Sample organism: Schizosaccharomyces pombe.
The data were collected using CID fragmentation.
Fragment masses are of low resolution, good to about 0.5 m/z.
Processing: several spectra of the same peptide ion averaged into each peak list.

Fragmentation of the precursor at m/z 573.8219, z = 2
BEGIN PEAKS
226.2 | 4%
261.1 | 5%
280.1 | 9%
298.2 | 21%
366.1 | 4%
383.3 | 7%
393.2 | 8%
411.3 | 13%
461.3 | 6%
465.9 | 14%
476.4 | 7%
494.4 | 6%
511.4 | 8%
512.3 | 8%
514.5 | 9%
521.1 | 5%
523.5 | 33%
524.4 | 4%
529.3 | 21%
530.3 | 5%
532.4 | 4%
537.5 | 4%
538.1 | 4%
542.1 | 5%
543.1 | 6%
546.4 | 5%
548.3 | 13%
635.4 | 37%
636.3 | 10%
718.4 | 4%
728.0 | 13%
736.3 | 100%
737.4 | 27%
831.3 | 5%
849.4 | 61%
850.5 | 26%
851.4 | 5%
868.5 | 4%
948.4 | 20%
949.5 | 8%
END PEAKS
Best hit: TPVLTSSTVNK [confident, 99%]
PTMs: none
Molecular formula: C49H87N13O18
Explained intensity: 80%
Cleavages seen: 8 of 10
Protein match: Serine racemase (sry1, O59791)
Position in protein: 27-37
What each peak is: 261.1 y2, 280.1 b3-H2O, 298.2 b3, 383.3 a4, 393.2 b4-H2O, 411.3 b4, 461.3 y4, 465.9 y9-H2O++, 494.4 b5-H2O, 512.3 b5, 514.5 y10-H2O++, 523.5 y10++, 548.3 y5, 635.4 y6, 636.3 y6 M+1, 718.4 y7-H2O, 736.3 y7, 737.4 y7 M+1, 849.4 y8, 850.5 y8 M+1, 868.5 b9-H2O, 948.4 y9, 949.5 y9 M+1